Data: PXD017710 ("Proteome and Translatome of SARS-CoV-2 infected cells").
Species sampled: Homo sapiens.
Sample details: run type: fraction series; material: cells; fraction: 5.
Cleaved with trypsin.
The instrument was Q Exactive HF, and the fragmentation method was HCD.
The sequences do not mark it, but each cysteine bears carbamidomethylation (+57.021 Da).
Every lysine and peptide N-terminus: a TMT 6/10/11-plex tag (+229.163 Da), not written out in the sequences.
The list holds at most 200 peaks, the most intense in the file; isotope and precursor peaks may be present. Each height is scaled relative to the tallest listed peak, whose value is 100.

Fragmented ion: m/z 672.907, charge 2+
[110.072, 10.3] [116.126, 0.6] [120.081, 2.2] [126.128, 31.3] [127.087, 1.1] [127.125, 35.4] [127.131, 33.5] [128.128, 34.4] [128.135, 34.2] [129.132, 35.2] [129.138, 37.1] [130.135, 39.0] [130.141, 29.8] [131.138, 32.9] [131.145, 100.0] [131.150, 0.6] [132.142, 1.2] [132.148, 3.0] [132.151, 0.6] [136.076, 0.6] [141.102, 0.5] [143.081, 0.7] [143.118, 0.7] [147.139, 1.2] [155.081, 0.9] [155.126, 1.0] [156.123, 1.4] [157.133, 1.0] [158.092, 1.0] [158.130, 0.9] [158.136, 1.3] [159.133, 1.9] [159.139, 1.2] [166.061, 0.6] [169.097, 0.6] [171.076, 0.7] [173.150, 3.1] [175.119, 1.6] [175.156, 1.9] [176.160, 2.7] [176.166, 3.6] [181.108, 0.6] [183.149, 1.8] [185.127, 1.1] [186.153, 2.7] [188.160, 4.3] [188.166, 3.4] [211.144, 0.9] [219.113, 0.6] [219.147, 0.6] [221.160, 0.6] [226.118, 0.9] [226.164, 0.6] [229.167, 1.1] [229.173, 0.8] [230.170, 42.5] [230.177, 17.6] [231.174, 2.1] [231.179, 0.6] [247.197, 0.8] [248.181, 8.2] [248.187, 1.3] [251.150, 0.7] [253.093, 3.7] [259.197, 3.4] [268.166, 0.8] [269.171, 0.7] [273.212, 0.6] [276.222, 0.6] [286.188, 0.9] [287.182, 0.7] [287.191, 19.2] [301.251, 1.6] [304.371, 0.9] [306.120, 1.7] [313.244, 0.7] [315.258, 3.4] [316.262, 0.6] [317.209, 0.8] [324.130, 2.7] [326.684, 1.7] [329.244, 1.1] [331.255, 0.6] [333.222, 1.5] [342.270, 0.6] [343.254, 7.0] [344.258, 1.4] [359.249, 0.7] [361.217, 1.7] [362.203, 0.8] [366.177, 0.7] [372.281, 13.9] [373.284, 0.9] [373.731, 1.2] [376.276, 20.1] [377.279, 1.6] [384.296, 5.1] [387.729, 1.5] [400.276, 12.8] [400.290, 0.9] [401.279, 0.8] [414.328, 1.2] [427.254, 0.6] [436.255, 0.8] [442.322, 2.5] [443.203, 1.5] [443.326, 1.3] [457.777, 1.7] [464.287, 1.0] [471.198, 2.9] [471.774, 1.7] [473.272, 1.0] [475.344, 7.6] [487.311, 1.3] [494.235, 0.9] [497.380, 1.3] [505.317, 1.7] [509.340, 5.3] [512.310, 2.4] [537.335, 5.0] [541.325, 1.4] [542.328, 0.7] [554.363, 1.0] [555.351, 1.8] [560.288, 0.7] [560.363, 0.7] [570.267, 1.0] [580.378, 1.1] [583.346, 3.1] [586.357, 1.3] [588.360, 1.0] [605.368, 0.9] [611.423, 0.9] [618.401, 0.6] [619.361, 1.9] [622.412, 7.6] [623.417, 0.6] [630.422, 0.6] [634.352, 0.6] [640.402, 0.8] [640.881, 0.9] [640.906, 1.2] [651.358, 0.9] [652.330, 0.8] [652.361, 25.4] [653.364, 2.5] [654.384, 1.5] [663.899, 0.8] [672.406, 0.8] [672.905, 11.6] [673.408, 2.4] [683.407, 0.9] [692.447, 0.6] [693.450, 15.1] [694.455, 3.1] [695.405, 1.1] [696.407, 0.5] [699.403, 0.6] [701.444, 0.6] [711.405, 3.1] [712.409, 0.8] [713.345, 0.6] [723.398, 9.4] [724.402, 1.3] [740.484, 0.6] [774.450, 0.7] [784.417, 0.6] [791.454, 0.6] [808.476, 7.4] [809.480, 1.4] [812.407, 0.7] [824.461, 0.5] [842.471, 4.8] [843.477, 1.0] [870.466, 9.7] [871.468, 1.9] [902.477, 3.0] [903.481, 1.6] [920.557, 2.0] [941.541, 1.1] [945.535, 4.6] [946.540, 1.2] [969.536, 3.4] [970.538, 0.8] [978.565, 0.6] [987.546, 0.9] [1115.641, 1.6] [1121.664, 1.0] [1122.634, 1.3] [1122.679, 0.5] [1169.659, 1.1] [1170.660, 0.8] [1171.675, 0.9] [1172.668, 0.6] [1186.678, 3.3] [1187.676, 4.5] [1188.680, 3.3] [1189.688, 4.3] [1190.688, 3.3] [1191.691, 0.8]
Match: GIHDAFVK
Assignment confidence: firm
Modified residues: only the fixed ones
Intensity explained: 78%
Cleavages seen: 7 of 7
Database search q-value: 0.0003
Identified fragments: 110.072 -> immonium H, 120.081 -> immonium F, 126.128 -> tag reporter, 127.125 -> tag reporter, 127.131 -> tag reporter, 128.128 -> tag reporter, 128.135 -> tag reporter, 129.132 -> tag reporter, 129.138 -> tag reporter, 130.135 -> tag reporter, 130.141 -> tag reporter, 131.138 -> tag reporter, 131.145 -> tag reporter, 131.150 -> tag reporter, 132.142 -> tag reporter iso1, 132.148 -> tag reporter iso1, 219.113 -> internal-AF, 230.170 -> tag ion, 231.174 -> tag ion iso1, 251.150 -> internal-IH, 253.093 -> internal-HD, 259.197 -> a1, 287.191 -> b1, 324.130 -> internal-HDA, 326.684 -> b4(2+), 359.249 -> y1-NH3, 362.203 -> b5(2+), 366.177 -> internal-IHD, 372.281 -> a2, 373.284 -> a2 iso1, 376.276 -> y1, 377.279 -> y1 iso1, 400.276 -> b2, 401.279 -> b2 iso1, 471.198 -> internal-HDAF, 473.272 -> y6(2+), 475.344 -> y2, 509.340 -> a3, 537.335 -> b3, 622.412 -> y3, 623.417 -> y3 iso1, 634.352 -> b4-H2O, 652.361 -> b4, 653.364 -> b4 iso1, 663.899 -> precursor-H2O(2+), 672.905 -> precursor(2+), 673.408 -> precursor(2+) iso1, 693.450 -> y4, 694.455 -> y4 iso1, 695.405 -> a5, 696.407 -> a5 iso1, 723.398 -> b5, 724.402 -> b5 iso1, 791.454 -> y5-NH3, 808.476 -> y5, 809.480 -> y5 iso1, 842.471 -> a6, 843.477 -> a6 iso1, 870.466 -> b6, 871.468 -> b6 iso1, 941.541 -> a7, 945.535 -> y6, 946.540 -> y6 iso1, 969.536 -> b7, 970.538 -> b7 iso1